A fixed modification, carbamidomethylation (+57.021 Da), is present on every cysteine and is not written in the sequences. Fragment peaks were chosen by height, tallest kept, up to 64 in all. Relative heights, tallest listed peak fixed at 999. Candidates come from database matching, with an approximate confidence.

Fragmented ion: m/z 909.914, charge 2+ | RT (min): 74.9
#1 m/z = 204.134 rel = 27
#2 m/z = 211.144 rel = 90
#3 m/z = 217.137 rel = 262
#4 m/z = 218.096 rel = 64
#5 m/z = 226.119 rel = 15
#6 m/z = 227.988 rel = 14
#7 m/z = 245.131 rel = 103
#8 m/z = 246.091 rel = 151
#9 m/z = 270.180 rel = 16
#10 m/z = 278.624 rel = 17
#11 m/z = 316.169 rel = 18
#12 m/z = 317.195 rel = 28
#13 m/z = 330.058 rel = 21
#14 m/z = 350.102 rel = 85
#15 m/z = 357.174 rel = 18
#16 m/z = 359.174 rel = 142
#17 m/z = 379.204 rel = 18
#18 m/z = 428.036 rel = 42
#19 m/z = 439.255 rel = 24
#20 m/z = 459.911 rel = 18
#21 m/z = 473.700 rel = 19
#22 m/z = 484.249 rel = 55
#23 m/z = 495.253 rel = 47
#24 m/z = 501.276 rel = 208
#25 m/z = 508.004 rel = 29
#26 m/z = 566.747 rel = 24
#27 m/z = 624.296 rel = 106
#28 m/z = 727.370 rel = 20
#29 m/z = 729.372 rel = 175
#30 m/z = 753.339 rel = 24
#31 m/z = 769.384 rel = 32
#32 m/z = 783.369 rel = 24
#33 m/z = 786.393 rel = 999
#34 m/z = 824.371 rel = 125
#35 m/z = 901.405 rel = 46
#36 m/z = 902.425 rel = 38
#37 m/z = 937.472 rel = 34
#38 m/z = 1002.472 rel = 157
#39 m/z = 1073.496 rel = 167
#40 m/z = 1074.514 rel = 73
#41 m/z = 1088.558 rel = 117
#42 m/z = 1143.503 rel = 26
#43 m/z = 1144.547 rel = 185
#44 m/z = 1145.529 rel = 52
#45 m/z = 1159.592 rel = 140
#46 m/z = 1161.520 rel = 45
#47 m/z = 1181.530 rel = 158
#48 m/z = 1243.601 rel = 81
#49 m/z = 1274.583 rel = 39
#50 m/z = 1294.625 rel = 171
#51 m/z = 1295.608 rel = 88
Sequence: DSM[Oxidation]FYATLEEAIDAAR
Est. probability: 90%
Runners-up: none
Matched intensity: 9%; Observed mass: 1817.813 Da; Order not shown by the fragments: D1-M3, F4-Y5, T7-D13, A14-R16
Identified fragments: y3 = 317.20, y10 = 1088.56, y11 = 1159.59, b3 = 350.10, y7-H2O = 727.37, p-NH3++ = 901.41

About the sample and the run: Runs appear to be phosphoproteomic analyses (HAMMOC phosphopeptide enrichment) of Klebsiella pneumoniae and a magA-related sample. Digested with trypsin.